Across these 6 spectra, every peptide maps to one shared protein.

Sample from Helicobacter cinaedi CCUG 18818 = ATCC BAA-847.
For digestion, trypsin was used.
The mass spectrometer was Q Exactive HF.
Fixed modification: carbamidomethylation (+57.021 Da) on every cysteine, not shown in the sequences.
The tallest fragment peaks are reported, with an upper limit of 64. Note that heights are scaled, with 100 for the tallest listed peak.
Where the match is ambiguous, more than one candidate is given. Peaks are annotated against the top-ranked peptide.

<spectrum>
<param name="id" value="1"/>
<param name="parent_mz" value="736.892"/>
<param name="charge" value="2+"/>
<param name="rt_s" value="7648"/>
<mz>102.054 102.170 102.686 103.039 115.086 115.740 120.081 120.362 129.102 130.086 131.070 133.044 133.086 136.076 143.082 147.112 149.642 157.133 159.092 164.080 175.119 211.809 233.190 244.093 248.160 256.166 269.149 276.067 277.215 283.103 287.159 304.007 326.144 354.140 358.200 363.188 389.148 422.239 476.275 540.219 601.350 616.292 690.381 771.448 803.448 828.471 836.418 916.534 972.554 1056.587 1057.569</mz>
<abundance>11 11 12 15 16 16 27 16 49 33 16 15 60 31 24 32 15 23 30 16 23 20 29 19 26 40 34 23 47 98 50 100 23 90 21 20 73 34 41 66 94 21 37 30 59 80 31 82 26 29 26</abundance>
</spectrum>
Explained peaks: y1 +K at 147.112 | y2 +T at 248.160 | y3 +D at 363.188 | y4 +L at 476.275 | y7 +LDV at 803.448 | y8 +L at 916.534 | y1-H2O at 129.102 | y1-NH3 at 130.086 | b3-NH3 at 283.103 | b4-NH3 at 354.140 | b5-NH3 at 540.219 | immonium W at 159.092
Possible sequences:
1) QGNAWLLDVLDTK, 99%

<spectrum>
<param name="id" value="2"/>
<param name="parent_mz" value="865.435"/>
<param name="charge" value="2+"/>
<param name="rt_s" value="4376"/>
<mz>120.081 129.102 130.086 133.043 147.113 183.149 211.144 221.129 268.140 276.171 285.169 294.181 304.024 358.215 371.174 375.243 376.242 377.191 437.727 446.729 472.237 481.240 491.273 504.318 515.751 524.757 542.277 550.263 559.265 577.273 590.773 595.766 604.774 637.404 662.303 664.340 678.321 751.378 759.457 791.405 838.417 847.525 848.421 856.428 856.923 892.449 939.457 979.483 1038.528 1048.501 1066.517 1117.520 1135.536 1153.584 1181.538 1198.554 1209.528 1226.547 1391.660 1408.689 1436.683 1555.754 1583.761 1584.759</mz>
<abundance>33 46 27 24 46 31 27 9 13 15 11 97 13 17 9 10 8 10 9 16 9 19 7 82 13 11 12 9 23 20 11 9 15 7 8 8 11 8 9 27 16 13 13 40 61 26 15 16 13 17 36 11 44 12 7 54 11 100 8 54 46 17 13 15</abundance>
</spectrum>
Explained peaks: y1 +K at 147.113 | y2 +F at 294.181 | y4 +PL at 504.318 | y6 +SC at 751.378 | y7 +S at 838.417 | y8 +T at 939.457 | y10 +TL at 1153.584 | b2 +QR at 285.169 | b4 +YE at 577.273 | b5 +T at 678.321 | b6 +L at 791.405 | b7 +T at 892.449 | b7++ at 446.729 | b8 +S at 979.483 | b9 +S at 1066.517 | b10 +C at 1226.547 | b11++ +P at 662.303 | b12 +L at 1436.683 | b13 +F at 1583.761 | y1-H2O at 129.102 | y1-NH3 at 130.086 | y2-H2O at 276.171 | y13-NH3 at 1584.759 | b2-NH3 at 268.140 | b4-H2O at 559.265 | b7-H2O++ at 437.727 | b8-H2O++ at 481.240 | b9-H2O at 1048.501 | b9-H2O++ at 524.757 | b10-NH3 at 1209.528 | b10-H2O++ at 604.774 | a10 at 1198.554 | a12 at 1408.689 | a13 at 1555.754 | precursor-H2O++ at 856.428 | precursor-NH3++ at 856.923 | PL-CO internal at 183.149 | PL internal at 211.144 | PLF internal at 358.215 | CPL internal at 371.174 | RYET internal at 550.263 | immonium F at 120.081 | immonium C(cam) at 133.043
Possible sequences:
1) QRYETLTSSCPLFK, 99%

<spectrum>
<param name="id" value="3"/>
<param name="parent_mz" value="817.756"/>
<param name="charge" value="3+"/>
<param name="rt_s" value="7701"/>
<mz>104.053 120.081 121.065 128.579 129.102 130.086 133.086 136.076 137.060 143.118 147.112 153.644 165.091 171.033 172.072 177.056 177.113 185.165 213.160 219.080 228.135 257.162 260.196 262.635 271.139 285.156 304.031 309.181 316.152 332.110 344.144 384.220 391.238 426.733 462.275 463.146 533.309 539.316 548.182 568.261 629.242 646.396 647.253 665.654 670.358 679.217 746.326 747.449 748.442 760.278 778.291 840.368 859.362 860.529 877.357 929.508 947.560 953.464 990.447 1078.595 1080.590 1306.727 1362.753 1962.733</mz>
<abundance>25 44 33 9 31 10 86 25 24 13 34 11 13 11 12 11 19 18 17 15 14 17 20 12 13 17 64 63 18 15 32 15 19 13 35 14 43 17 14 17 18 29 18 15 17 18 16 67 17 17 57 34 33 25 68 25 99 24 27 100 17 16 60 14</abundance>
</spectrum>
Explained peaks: y1 +K at 147.112 | y2 +L at 260.196 | y3 +M at 391.238 | y4 +A at 462.275 | y5 +A at 533.309 | y6 +L at 646.396 | y7 +T at 747.449 | y8 +L at 860.529 | y9 +S at 947.560 | y10 +M at 1078.595 | y14 at 1362.753 | b2 +MS at 219.080 | b4 +ED at 463.146 | b6 +SE at 679.217 | b7 +V at 778.291 | b8 +V at 877.357 | b9 +L at 990.447 | y1-H2O at 129.102 | y1-NH3 at 130.086 | b7-H2O at 760.278 | b8-H2O at 859.362 | GGG internal at 172.072 | VL-CO internal at 185.165 | VL internal at 213.160 | GGI internal at 228.135 | VGGG internal at 271.139 | GGGI internal at 285.156 | SEV internal at 316.152 | SED internal at 332.110 | immonium M at 104.053
Possible sequences:
1) MSEDSEVVLVGGGIMSLTLAAMLK, 99%

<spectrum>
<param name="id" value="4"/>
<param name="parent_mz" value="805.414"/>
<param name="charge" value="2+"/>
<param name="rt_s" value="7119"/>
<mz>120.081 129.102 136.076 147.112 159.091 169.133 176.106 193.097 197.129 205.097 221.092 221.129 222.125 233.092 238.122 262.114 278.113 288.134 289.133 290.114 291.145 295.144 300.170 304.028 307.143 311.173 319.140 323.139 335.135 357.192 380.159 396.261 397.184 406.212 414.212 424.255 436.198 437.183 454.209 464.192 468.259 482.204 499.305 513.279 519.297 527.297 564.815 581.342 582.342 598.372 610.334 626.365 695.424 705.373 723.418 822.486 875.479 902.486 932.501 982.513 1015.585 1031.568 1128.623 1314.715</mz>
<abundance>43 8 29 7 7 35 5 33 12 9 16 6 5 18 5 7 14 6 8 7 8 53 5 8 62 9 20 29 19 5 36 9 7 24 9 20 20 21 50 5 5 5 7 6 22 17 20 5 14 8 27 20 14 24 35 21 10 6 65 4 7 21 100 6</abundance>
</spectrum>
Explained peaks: y1 +K at 147.112 | y2 +C at 307.143 | y3 +V at 406.212 | y4 +L at 519.297 | y5 +W at 705.373 | y7 +GL at 875.479 | y8 +G at 932.501 | y9 +V at 1031.568 | y10 +P at 1128.623 | y10++ at 564.815 | b2 +GY at 221.092 | b3 +G at 278.113 | b4 +G at 335.135 | b5 +F at 482.204 | y1-H2O at 129.102 | y2-H2O at 289.133 | y2-NH3 at 290.114 | b5-H2O at 464.192 | a2 at 193.097 | a5 at 454.209 | PV-CO internal at 169.133 | PV internal at 197.129 | GF internal at 205.097 | LW internal at 300.170 | PVGG internal at 311.173 | GLW internal at 357.192 | GGLW internal at 414.212 | PVGGL internal at 424.255 | PVGGLW internal at 610.334 | immonium F at 120.081 | immonium Y at 136.076 | immonium W at 159.091
Possible sequences:
1) GYGGFPVGGLWLVCK, 99%

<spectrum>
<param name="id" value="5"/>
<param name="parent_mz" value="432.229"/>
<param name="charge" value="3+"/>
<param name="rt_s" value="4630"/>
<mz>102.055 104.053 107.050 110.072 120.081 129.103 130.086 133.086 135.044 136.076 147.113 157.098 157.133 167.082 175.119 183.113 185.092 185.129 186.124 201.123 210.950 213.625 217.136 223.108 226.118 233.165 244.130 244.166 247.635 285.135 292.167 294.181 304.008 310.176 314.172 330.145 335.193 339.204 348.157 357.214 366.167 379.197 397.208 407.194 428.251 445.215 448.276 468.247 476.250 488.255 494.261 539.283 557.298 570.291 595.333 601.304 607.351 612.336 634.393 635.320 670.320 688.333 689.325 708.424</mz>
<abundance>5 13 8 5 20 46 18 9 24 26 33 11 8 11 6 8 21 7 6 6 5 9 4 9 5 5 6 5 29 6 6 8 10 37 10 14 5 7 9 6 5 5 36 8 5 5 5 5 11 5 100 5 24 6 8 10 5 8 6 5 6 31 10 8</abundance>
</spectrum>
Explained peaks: y1 +K at 147.113 | y2 +Y at 310.176 | y3 +S at 397.208 | y4 +P at 494.261 | y4++ at 247.635 | y5 +I at 607.351 | b2 +DK at 244.130 | b3 +L at 357.214 | b4 +A at 428.251 | b5 +E at 557.298 | b6 +M at 688.333 | y1-H2O at 129.103 | y1-NH3 at 130.086 | y2-H2O at 292.167 | y3-H2O at 379.197 | y4-H2O at 476.250 | b2-H2O at 226.118 | b3-H2O at 339.204 | b5-H2O at 539.283 | b6-H2O at 670.320 | PS-CO internal at 157.098 | LA-CO internal at 157.133 | PS-H2O internal at 167.082 | PS internal at 185.092 | LA internal at 185.129 | LAE internal at 314.172 | PSY-H2O internal at 330.145 | PSY internal at 348.157 | LAEM internal at 445.215 | immonium E at 102.055 | immonium M at 104.053 | immonium Y at 136.076
Possible sequences:
1) DKLAEMIPSYK, 99%

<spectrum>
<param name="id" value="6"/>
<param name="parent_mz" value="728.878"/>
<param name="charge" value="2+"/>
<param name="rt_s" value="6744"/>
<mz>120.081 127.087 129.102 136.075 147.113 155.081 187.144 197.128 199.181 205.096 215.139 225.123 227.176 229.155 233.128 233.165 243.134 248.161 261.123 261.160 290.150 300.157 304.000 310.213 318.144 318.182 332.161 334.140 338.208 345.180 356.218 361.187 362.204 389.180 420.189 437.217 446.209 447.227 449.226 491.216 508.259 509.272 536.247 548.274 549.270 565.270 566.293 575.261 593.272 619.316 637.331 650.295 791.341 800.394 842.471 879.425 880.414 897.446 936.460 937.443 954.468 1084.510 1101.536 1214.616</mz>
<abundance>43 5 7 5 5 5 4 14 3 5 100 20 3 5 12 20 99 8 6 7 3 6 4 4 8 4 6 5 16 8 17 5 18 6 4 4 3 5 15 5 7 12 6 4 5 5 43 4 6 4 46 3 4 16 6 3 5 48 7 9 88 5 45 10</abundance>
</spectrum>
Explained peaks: y1 +K at 147.113 | y2 +T at 248.161 | y3 +N at 362.204 | y4 +F at 509.272 | y5 +G at 566.293 | y6 +A at 637.331 | y7 +Y at 800.394 | y8 +P at 897.446 | y8++ at 449.226 | y9 +G at 954.468 | y10 +F at 1101.536 | y11 +L at 1214.616 | b2 +EL at 243.134 | b3 +L at 356.218 | y1-H2O at 129.102 | y3-NH3 at 345.180 | y5-NH3 at 549.270 | y6-H2O at 619.316 | y8-NH3 at 880.414 | y9-H2O at 936.460 | y9-NH3 at 937.443 | y10-NH3 at 1084.510 | b2-H2O at 225.123 | b3-H2O at 338.208 | a2 at 215.139 | GP-CO internal at 127.087 | GP internal at 155.081 | LL-CO internal at 199.181 | FG internal at 205.096 | LL internal at 227.176 | PY-CO internal at 233.128 | LF-CO internal at 233.165 | PY internal at 261.123 | LF internal at 261.160 | GPY internal at 318.144 | LFG internal at 318.182 | PYA internal at 332.161 | GPYA internal at 389.180 | GFNT internal at 420.189 | PYAGF internal at 536.247 | PYAGFN internal at 650.295 | immonium F at 120.081 | immonium Y at 136.075
Possible sequences:
1) ELLFGPYAGFNTK, 99%

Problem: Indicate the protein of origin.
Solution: Probable malate:quinone oxidoreductase (mqo, A0AAI8QH39).

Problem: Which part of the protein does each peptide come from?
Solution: MSEDSEVVLVGGGIMSLTLAAMLK (1-24), QRYETLTSSCPLFK (127-140), QGNAWLLDVLDTK (212-224), GYGGFPVGGLWLVCK (258-272), ELLFGPYAGFNTK (310-322), DKLAEMIPSYK (457-467).

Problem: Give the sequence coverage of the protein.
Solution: 18% of the sequence (90 out of 495 residues).